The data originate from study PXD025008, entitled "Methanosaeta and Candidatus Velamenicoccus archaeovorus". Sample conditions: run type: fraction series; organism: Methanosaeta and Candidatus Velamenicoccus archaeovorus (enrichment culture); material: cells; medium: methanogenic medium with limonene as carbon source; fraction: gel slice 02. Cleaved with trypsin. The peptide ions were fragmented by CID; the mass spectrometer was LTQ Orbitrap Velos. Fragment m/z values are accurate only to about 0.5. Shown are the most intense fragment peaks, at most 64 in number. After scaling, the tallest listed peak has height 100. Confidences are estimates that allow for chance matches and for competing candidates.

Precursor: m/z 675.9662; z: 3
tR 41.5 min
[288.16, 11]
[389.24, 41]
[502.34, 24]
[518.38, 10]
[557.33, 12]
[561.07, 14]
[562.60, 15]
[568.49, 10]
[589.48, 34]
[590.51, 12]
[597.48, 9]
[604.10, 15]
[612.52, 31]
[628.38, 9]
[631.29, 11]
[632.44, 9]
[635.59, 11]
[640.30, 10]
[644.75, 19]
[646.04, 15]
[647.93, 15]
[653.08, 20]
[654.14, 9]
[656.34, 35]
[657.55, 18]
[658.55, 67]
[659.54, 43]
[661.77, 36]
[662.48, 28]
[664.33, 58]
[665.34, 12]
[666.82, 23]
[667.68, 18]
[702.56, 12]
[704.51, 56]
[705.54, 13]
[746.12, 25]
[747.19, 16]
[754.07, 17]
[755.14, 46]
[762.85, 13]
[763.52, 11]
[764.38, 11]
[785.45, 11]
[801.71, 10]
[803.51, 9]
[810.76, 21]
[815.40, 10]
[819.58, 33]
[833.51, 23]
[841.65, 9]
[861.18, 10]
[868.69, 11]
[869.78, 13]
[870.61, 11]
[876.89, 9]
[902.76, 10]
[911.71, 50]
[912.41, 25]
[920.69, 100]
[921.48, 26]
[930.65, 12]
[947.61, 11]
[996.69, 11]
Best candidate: SVSDEGVEM[Oxidation]ENEDSLTLR
Estimated confidence: confident, 99%
Could also be: none
Molecular formula: C80H132N22O37S | Calculated mass: 2024.8844 Da | Residues whose order the peaks leave open: S1-V2, D4-E5, G6-E8, M9-E10, L15-T16, L17-R18
Marked peaks:
y2 288.16
y3 or b4 389.24
y4 502.34
b5 518.38
b6-H2O 557.33
y5 589.48
y5 13C 590.51
b11++ 597.48
y10++ 612.52
b7-H2O 656.34
b12++ 661.77
y6 704.51
y6 13C 705.54
y13++ 755.14
b14++ 762.85
b8-H2O 785.45
b8 803.51
y14++ or b15++ 819.58
y7 833.51
y15++ 876.89
y16++ 920.69
y8 947.61